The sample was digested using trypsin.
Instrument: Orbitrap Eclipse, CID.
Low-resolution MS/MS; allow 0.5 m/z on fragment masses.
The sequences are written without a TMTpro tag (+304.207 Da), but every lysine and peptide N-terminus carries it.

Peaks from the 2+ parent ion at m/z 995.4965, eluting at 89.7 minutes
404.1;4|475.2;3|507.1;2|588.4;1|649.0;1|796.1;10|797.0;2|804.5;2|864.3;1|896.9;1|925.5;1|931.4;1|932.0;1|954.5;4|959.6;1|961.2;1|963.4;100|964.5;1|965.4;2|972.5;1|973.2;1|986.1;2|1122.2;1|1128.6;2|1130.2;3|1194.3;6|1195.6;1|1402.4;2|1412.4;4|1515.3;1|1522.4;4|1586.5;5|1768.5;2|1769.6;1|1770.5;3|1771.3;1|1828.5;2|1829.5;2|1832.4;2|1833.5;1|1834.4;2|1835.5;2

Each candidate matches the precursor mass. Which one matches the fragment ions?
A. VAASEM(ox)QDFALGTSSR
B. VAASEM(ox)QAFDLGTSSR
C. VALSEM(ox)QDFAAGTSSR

Candidate C. Matches (b and y ions) = 5 for A, 5 for B and 12 for C.

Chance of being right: 0.99
Annotation: 796.1 -> y8, 1402.4 -> y13, 1586.5 -> y15, 404.1 -> b1, 475.2 -> b2, 1194.3 -> b8, 1412.4 -> b10, 1522.4 -> b12-H2O, 986.1 -> precursor-H2O^2, 797.0 -> y8 M+1